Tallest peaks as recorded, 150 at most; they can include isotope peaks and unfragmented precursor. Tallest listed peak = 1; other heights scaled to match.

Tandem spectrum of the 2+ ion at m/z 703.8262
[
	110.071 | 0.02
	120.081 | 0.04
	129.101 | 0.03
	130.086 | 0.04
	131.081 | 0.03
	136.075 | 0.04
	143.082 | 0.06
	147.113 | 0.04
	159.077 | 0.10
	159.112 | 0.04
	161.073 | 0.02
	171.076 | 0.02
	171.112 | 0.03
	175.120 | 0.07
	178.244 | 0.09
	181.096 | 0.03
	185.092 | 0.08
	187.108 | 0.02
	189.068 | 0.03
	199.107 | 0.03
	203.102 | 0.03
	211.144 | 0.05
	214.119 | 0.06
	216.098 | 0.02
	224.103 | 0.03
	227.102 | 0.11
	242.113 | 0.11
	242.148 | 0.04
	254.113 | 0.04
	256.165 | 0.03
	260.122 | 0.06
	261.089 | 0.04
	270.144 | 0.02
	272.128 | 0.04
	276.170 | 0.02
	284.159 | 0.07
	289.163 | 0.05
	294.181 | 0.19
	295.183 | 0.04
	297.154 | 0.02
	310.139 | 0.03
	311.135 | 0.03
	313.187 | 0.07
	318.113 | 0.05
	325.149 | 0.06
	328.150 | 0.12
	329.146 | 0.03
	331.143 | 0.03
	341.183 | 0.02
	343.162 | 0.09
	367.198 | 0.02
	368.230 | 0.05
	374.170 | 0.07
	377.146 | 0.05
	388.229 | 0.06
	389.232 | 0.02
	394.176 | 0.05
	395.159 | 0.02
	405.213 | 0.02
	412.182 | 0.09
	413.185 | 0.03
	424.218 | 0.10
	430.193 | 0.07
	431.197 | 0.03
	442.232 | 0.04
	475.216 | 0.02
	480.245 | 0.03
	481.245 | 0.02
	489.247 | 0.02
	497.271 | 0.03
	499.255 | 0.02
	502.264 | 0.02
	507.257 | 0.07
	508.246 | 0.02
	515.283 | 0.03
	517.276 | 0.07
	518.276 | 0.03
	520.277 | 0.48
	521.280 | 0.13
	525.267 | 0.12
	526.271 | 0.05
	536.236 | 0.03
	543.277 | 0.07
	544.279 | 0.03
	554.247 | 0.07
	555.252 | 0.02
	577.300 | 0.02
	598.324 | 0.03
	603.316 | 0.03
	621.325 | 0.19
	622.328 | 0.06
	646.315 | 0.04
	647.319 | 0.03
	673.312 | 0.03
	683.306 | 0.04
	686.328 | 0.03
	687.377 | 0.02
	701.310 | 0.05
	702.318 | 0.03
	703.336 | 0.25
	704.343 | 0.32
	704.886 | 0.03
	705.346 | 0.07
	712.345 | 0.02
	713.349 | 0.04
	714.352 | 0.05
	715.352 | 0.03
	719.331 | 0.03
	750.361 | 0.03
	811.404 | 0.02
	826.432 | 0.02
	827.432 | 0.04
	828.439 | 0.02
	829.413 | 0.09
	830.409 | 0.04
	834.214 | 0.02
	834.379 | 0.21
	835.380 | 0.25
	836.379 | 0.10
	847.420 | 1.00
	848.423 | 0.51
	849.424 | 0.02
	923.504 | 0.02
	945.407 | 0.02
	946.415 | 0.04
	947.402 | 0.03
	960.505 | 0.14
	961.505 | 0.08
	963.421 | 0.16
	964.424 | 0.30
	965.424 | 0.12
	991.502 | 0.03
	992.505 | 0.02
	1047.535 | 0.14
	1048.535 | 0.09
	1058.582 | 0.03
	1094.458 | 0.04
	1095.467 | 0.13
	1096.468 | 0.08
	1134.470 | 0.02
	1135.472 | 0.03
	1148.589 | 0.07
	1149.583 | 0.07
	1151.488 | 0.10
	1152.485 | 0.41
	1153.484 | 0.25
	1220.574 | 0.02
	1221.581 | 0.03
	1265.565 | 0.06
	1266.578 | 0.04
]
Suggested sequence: AALGMEMGEEVNR - 90%
Mods: none
Elemental formula: C56H95N17O21S2
Calculated mass: 1405.6330 Da
Mass error: +3.5 ppm
Backbone bonds with an ion: 10 of 12
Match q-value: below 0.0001
Neutral mass: 1405.638 Da
Stretches of unproven order: M7-G8
Ion assignments:
- b2, 143.08
- y1, 175.12
- b3, 256.17
- y2, 289.16
- b4, 313.19
- y6-H2O++, 343.16
- y3, 388.23
- y3 isotope, 389.23
- y4-H2O, 499.26
- y4, 517.28
- y4 isotope, 518.28
- y5, 646.32
- y5 isotope, 647.32
- y7, 834.38
- y8-H2O, 945.41
- y8, 963.42
- y9, 1094.46
- y10-NH3, 1134.47
- y10-NH3 isotope, 1135.47
- y10, 1151.49
Further peaks fit a co-eluting peptide: TGTTSLPETPEFK, 2+, precursor 704.35. Ions: y1 147.11, b2 159.08, b3 260.12, y2 294.18, y4 520.28, y5 621.33, y7 847.42, y8 960.51, y9 1047.54, y10 1148.59

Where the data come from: The sample comes from Moorella thermoacetica ATCC 39073. The sample: strain: ATCC 39073. Proteolysis was carried out with trypsin. These are HCD spectra acquired on Orbitrap Fusion Lumos.